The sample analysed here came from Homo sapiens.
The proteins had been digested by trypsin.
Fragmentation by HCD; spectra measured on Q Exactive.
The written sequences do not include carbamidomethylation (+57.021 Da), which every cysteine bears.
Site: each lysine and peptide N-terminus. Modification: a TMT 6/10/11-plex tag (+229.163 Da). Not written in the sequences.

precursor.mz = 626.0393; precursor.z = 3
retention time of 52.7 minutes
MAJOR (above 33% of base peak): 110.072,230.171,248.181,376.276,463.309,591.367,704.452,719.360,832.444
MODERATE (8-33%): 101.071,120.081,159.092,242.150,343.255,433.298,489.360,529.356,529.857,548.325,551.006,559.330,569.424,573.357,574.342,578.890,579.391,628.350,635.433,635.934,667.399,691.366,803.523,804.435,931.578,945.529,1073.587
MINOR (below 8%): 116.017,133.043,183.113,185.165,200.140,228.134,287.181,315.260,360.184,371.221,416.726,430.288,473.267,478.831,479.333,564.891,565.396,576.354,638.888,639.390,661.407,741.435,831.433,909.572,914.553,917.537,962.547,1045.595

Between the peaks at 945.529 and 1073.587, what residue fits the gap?
The two peaks differ by 128.058; this matches glutamine (Q), residue mass 128.059.

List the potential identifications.
ISECIIQVLQSK
Assignment confidence: high, 99%

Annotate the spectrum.
immonium Q at 101.071, immonium C(cam) at 133.043, int QV-CO at 200.140, int QV at 228.134, intact tag at 230.171, int IQ at 242.150, y3-H2O++ at 287.181, a1+ at 315.260, b1+ at 343.255, y1+ at 376.276, b2+ at 430.288, y2+ at 463.309, b3+ at 559.330, y3-H2O+ at 573.357, y3-NH3+ at 574.342, y3+ at 591.367, a4+ at 691.366, y4+ at 704.452, b4+ at 719.360, y5+ at 803.523, b5+ at 832.444, y6-NH3+ at 914.553, a6+ at 917.537, y6+ at 931.578, b6+ at 945.529, a7+ at 1045.595, b7+ at 1073.587

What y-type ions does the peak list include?
y1, y2, y3, y4, y5 and y6.